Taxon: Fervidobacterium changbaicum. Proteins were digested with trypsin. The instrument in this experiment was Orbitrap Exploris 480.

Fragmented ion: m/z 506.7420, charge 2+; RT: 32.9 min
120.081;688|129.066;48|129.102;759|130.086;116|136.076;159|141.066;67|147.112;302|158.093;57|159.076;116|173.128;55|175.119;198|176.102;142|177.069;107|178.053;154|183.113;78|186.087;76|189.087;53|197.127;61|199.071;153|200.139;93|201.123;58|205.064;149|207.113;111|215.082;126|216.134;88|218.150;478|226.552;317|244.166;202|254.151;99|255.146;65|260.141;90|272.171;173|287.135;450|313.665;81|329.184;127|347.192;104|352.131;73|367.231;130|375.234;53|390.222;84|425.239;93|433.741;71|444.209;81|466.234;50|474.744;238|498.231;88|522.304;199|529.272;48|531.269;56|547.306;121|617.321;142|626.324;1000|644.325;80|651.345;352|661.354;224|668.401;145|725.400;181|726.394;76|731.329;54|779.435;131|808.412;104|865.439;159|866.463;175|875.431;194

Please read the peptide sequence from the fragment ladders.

The precursor ion (m/z 506.7420, charge 2+) has a neutral mass of 1011.469 Da.

Start at 19.018 (water plus a proton) and follow the y series from the C-terminus:
y1 147.112: +128.094 = K
y2 218.150: +71.038 = A
y3 347.192: +129.042 = E
y5 547.306: +200.114 = possibly L/I + S, or T + V (order not shown)
y6 661.354: +114.048 = N
y7 808.412: +147.058 = F
y8 865.439: +57.027 = G
Between the last y ion and the whole peptide (MH+): 147.04 = M(+15.99)

With a proton (1.007) as the starting point, the b ladder from the N-terminus reads:
b2 205.064: +204.057 = possibly G + M(+15.99) (order not shown)
b3 352.131: +147.067 = F

Putting the steps together: M[Oxidation]GFN[gap 200.114]EAK. This is not a full sequence.

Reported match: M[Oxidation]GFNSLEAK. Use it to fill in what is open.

200.114 = SL (calculated 200.116)
Its calculated mass is 1011.470 Da, and the precursor gives 1011.469.

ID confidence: 0.99
Ions assigned: [(120.081, "imm F"), (129.102, "y(1)-H2O+"), (130.086, "y(1)-NH3+"), (141.066, "b(2)-CH4SO+"), (147.112, "y(1)+"), (177.069, "a(2)+"), (200.139, "y(2)-H2O+"), (201.123, "y(2)-NH3+"), (205.064, "b(2)+"), (218.150, "y(2)+"), (329.184, "y(3)-H2O+"), (347.192, "y(3)+"), (352.131, "b(3)+"), (444.209, "int NSLE"), (474.744, "precursor-CH4SO++"), (498.231, "precursor-NH3++"), (547.306, "y(5)+"), (644.325, "y(6)-NH3+"), (661.354, "y(6)+"), (731.329, "b(7)-CH4SO+"), (808.412, "y(7)+"), (865.439, "y(8)+")]